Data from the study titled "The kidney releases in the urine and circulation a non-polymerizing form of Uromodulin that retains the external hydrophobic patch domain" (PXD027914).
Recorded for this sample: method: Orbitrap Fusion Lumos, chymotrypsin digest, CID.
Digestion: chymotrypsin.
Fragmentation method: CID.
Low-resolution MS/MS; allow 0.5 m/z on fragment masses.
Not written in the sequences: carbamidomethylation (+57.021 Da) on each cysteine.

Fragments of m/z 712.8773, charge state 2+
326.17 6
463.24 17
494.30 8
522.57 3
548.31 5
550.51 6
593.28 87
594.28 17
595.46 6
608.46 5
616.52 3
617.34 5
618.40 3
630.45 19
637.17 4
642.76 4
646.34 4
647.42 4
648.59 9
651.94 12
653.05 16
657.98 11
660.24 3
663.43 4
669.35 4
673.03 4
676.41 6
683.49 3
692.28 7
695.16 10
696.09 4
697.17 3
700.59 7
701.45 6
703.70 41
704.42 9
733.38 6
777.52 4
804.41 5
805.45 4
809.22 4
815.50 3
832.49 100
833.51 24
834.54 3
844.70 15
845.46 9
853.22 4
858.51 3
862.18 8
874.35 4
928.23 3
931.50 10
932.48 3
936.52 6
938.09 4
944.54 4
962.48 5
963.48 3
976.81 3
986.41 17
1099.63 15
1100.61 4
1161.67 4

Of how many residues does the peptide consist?
Length: 13 residues.

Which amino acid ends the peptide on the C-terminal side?
F = phenylalanine.

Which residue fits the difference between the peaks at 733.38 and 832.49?
The distance between the peaks is 99.11, which fits the residue mass of valine (V), 99.07.

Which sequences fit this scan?
HRTVPAAVPGICF
ID confidence: very high

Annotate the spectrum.
326.17 y2+, 593.28 y5+, 692.28 y6+, 931.50 y9+, 494.30 b4+, 733.38 b7+, 832.49 b8+, 986.41 b10+, 1099.63 b11+, 630.45 b12++, 815.50 b8-NH3+, 703.70 precursor-H2O++, 594.28 y5+ 13C, 833.51 b8+ 13C, 932.48 y9+ 13C, 1100.61 b11+ 13C

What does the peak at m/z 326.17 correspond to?
The signal at m/z 326.17 corresponds to y2+, namely the last 2 residues (CF), charge 1+.

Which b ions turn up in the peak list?
b4, b7, b8, b10, b11 and b12.

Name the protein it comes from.
Fructose-bisphosphate aldolase B (ALDOB, P05062), residues 258 to 270.

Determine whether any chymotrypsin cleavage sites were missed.
Missed sites: 0.